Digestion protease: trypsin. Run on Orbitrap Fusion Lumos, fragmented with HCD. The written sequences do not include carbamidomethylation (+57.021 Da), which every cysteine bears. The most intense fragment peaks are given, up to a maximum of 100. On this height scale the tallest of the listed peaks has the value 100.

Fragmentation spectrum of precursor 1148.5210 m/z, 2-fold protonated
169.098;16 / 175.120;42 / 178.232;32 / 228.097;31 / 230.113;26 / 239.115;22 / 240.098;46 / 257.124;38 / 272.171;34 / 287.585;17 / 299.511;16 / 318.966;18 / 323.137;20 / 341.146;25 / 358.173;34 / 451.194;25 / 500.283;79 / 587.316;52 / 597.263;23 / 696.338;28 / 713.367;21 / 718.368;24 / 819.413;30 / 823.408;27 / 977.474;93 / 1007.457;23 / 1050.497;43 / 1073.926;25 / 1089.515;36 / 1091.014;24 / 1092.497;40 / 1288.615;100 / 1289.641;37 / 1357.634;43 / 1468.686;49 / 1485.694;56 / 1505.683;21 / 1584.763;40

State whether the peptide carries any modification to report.
Yes, modified as follows: phosphorylation on S8.

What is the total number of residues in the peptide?
Residue count: 20.

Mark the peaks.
{"y1+": 175.120, "y4+": 500.283, "y5+": 587.316, "y6+": 718.368, "y7+": 819.413, "y9+": 977.474, "y10+": 1092.497, "y12+": 1288.615, "b2+": 257.124, "b3+": 358.173, "b6+": 713.367, "y13-H3PO4+": 1357.634, "y14-H3PO4+": 1485.694, "y15-H3PO4+": 1584.763, "b2-H2O+": 239.115, "b2-NH3+": 240.098, "b3-NH3+": 341.146, "b5-NH3+": 597.263, "b6-NH3+": 696.338, "b7-H2O+": 823.408, "int QT": 230.113}

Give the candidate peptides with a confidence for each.
QQTQQVQS(ph)PVDSATMSPVER, 0.99

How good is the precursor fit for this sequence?
The m/z should be 1148.5174 in theory, so the error is +3.1 ppm.

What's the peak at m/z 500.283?
At m/z 500.283: y4+, corresponding to the last 4 residues (PVER), charge 1+.

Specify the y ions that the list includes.
y1, y4, y5, y6, y7, y9, y10 and y12.

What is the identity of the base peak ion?
The ion y12+ gives the peak at m/z 1288.615; it corresponds to the last 12 residues (PVDSATMSPVER), charge 1+.